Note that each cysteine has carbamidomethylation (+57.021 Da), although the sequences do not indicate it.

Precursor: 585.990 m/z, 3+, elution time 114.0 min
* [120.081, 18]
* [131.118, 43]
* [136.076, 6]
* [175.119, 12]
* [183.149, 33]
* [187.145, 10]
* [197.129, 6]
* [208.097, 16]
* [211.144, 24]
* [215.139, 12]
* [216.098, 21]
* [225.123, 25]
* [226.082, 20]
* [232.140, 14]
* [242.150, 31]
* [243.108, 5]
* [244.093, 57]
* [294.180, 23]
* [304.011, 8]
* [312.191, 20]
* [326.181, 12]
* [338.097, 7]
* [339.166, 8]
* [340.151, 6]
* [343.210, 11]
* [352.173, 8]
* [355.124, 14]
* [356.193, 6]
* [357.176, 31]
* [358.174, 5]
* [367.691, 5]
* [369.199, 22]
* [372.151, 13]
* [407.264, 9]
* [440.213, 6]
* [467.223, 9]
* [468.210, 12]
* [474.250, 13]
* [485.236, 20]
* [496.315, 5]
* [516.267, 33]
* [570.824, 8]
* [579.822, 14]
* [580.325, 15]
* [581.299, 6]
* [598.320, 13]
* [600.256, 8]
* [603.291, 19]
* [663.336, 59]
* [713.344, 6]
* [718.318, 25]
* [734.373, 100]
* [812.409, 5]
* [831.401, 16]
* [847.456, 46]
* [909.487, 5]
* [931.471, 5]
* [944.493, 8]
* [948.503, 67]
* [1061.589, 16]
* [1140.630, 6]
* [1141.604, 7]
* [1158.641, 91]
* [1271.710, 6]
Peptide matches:
1. LQNELPLTIAFFHGR, 99%
Formula: C82H126N22O21; Explained intensity: 69%; Backbone bonds with an ion: 13 of 14; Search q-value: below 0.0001; From protein: Phosphoenolpyruvate carboxylase (ppc, A0AAI8QHA9); Location: 588-602; Protein's organism: Helicobacter cinaedi; Order taken from the database: L1-Q2
Matched peaks:
120.081,immonium F
175.119,y1
183.149,int(LP-CO)
187.145,int(LT-CO)
197.129,int(LT-H2O)
211.144,int(LP)
215.139,int(LT)
225.123,b2-NH3
232.140,y2
242.150,b2
243.108,int(QN)
294.180,int(PLT-H2O)
312.191,int(PLT)
339.166,b3-NH3
352.173,y3-NH3
356.193,b3
357.176,int(NEL)
367.691,y6++
369.199,y3
467.223,b4-H2O
468.210,b4-NH3
485.236,b4
496.315,int(PLTIA)
516.267,y4
570.824,y10-H2O++
579.822,y10++
580.325,y10++ iso1
598.320,b5
663.336,y5
734.373,y6
847.456,y7
931.471,y8-NH3
948.503,y8
1061.589,y9
1140.630,y10-H2O
1141.604,y10-NH3
1158.641,y10
Probably co-isolated: NEQIDIVIIDEMPAR (3+), giving b2 244.093, y3 343.210, b3 372.151, y4 474.250, y5 603.291, b6 713.344, y6 718.318, b7 812.409, y7 831.401

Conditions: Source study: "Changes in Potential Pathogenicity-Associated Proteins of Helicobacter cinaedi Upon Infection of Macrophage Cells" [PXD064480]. Taxonomy: Helicobacter cinaedi CCUG 18818 = ATCC BAA-847. Sample conditions: strain: ATCC BAA-847. The protease here was trypsin. The data come from Q Exactive HF.